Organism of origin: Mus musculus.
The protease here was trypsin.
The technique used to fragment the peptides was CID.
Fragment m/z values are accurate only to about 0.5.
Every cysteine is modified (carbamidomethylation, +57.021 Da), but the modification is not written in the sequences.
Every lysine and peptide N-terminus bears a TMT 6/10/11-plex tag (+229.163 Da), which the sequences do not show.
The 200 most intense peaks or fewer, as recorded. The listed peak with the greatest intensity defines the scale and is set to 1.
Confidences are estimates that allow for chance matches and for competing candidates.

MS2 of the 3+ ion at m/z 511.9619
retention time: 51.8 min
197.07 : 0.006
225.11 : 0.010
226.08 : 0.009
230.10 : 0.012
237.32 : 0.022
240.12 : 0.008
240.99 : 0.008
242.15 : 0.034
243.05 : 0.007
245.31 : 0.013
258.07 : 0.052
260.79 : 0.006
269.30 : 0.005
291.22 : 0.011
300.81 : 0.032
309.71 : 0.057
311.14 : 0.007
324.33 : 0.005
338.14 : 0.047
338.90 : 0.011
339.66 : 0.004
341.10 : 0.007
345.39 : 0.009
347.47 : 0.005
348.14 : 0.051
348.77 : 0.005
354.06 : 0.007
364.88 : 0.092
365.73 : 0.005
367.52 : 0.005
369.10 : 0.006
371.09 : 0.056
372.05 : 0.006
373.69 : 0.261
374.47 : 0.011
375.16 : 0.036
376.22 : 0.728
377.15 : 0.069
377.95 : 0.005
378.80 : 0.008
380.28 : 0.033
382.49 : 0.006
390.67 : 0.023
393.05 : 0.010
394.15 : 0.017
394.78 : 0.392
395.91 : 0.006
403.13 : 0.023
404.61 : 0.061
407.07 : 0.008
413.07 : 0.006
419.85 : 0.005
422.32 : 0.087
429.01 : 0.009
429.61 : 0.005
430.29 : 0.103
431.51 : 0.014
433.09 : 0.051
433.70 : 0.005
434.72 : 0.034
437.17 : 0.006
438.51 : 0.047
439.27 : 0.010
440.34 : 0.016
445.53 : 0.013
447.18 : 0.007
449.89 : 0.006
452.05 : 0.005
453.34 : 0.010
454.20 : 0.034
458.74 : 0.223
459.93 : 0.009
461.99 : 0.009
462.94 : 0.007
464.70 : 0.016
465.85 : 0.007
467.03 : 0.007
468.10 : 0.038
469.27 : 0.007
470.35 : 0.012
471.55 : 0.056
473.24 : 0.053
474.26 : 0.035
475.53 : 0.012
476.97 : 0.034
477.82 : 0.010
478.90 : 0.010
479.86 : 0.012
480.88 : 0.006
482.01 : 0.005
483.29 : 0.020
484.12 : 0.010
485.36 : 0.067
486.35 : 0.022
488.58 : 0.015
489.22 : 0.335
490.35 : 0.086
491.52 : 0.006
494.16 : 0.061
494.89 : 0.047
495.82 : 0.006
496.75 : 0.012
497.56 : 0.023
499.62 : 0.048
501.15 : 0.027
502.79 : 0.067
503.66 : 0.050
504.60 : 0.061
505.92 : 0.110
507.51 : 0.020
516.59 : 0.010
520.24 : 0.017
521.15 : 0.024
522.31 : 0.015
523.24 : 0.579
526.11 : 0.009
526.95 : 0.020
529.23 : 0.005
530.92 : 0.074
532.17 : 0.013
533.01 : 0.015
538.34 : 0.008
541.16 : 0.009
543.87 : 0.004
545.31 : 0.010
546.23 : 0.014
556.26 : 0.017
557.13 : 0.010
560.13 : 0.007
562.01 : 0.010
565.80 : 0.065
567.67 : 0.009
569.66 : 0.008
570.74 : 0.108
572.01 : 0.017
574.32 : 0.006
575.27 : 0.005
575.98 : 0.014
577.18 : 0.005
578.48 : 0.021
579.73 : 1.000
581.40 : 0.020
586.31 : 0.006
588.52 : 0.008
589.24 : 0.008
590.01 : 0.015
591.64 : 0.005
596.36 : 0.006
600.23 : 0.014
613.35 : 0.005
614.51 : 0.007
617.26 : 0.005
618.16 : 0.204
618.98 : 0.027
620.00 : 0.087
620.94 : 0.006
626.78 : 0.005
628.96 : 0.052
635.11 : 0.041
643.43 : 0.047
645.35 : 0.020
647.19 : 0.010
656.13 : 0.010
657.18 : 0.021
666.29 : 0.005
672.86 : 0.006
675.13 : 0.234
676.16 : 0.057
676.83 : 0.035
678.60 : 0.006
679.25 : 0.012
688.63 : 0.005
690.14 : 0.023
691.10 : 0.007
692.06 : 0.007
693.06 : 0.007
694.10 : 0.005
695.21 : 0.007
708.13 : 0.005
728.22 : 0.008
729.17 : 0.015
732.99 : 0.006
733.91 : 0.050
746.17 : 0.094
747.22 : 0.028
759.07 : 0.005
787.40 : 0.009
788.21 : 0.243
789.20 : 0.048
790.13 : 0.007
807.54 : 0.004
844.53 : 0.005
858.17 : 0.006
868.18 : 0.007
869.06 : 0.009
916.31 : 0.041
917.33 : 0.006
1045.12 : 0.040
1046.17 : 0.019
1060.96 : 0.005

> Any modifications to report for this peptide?
No, none to report.

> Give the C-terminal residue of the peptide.
K (lysine).

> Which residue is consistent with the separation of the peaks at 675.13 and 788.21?
They sit 113.08 apart, and that matches leucine or isoleucine (L/I) (residue mass 113.08).

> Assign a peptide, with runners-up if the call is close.
#1 GCEVIQEIK (confidence 99%)

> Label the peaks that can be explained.
mz,ion
376.22,y1+
489.22,y2+
618.16,y3+
746.17,y4+
373.69,y4++
430.29,y5++
675.13,b4+
788.21,b5+
394.78,b5++
916.31,b6+
458.74,b6++
523.24,b7++
579.73,b8++
570.74,b8-H2O++
364.88,y4-H2O++ or y4-NH3++
505.92,prec-H2O+++
377.15,y1+ iso1
490.35,y2+ iso1
618.98,y3+ iso1
676.16,b4+ iso1
747.22,y4+ iso1
789.20,b5+ iso1
917.33,b6+ iso1

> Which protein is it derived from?
RNA-binding protein Ro60 (RO60, O08848), residues 70 to 78.

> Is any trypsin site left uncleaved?
Missed sites: 0.

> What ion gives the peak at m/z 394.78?
That peak, m/z 394.78, is b5++: the first 5 residues (GCEVI), charge 2+.